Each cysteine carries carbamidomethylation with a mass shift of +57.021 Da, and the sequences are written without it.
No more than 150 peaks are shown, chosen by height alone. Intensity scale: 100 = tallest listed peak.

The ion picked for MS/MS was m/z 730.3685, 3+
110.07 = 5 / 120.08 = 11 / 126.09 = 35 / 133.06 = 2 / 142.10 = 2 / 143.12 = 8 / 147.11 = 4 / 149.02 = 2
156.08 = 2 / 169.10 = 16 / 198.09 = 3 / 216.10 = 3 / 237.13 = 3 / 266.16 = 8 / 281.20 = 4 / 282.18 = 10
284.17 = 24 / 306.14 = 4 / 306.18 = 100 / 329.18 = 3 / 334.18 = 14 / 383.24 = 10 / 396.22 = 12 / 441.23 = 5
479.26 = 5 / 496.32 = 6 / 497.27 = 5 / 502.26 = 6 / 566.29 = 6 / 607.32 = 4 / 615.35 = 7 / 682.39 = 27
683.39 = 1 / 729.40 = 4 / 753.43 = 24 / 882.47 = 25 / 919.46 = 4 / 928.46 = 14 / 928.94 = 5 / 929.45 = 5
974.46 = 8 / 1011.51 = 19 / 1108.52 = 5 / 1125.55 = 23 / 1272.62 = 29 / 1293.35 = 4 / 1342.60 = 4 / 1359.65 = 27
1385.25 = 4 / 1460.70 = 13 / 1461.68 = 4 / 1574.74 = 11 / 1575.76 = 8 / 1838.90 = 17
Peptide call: K[Acetyl]YPALNTSFNEEAGEIVHK
Certainty: 0.65
Lower-ranked matches: [Acetyl]-KYPALNTSFNEEAGEIVHK, 0.25
Same sequence; the site is what is uncertain.
Protein match: Dihydrolipoyllysine-residue acetyltransferase component of pyruvate dehydrogenase complex (pdhC, Q59821)
Residues: 271-289
Species: Staphylococcus aureus
Observed mass: 2188.084 Da
Fragment matches (best match): 147.11 y1 | 284.17 y2 | 383.24 y3 | 496.32 y4 | 682.39 y6 | 753.43 y7 | 882.47 y8 | 1011.51 y9 | 1125.55 y10 | 1272.62 y11 | 1359.65 y12 | 1460.70 y13 | 1574.74 y14 | 928.46 y17^2+ | 334.18 b2 | 502.26 b4 | 615.35 b5 | 266.16 y2-18 | 1108.52 y10-17 | 1838.90 y17-17 | 919.46 y17-18^2+ | 143.12 a1 | 306.18 a2 | 169.10 internal PA | 198.09 internal NT-18 | 216.10 internal NT | 237.13 internal VH | 282.18 internal PAL | 329.18 internal LNT | 396.22 internal PALN | 479.26 internal EIVH | 110.07 immonium H | 120.08 immonium F | 126.09 immonium K(ac)-17 | 683.39 y6 isotope

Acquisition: The sample was taken from Staphylococcus aureus. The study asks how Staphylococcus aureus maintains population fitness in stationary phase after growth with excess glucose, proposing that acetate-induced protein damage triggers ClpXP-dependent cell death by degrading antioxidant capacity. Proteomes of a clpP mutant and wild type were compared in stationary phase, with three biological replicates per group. 100 µg protein reduced (DTT), alkylated (iodoacetamide), trypsin digested, C18 cleaned; 500 ng on 50 cm PepMap C18 nanoLC, 155 min gradient; Orbitrap Fusion Lumos DDA, HCD, MS1 120k, MS2 30k. Protein cleavage by trypsin. Data acquired on Orbitrap Fusion Lumos.